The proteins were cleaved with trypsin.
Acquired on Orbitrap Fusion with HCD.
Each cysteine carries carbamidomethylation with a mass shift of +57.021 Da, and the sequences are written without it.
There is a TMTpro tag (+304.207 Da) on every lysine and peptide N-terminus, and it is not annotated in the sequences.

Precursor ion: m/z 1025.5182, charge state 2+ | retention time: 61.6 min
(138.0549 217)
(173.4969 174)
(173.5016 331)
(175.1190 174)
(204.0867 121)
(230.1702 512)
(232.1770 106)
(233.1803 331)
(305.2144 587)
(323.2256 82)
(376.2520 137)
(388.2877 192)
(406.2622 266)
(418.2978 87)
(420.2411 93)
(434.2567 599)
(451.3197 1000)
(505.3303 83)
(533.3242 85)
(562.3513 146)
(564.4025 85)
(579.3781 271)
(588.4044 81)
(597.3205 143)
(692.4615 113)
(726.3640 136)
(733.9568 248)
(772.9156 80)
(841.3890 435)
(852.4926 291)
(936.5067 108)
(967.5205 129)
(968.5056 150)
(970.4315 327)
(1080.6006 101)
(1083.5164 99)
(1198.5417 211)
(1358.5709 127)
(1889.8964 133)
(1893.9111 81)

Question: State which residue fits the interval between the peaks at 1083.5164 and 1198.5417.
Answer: Gap 115.0253: aspartate (D), residue mass 115.0269.

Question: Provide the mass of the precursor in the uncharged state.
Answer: Using (m/z − 1.00728) × 2, the mass is 2049.022 Da.

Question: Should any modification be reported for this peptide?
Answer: Modifications to report: none.

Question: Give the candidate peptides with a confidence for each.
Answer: EYEDEIDCLQK (prob. 0.99)

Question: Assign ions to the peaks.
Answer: 305.2144 [cleaved tag], 406.2622 [a1], 434.2567 [b1], 451.3197 [y1], 562.3513 [y2-NH3], 579.3781 [y2], 597.3205 [b2], 692.4615 [y3], 726.3640 [b3], 841.3890 [b4], 852.4926 [y4], 967.5205 [y5], 970.4315 [b5], 1080.6006 [y6], 1083.5164 [b6], 1198.5417 [b7], 1358.5709 [b8]

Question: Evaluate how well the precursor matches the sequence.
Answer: The m/z should be 1025.5184 in theory, so the error is -0.2 ppm.

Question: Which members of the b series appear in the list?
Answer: b1, b2, b3, b4, b5, b6, b7 and b8.

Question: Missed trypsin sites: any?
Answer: The peptide contains none.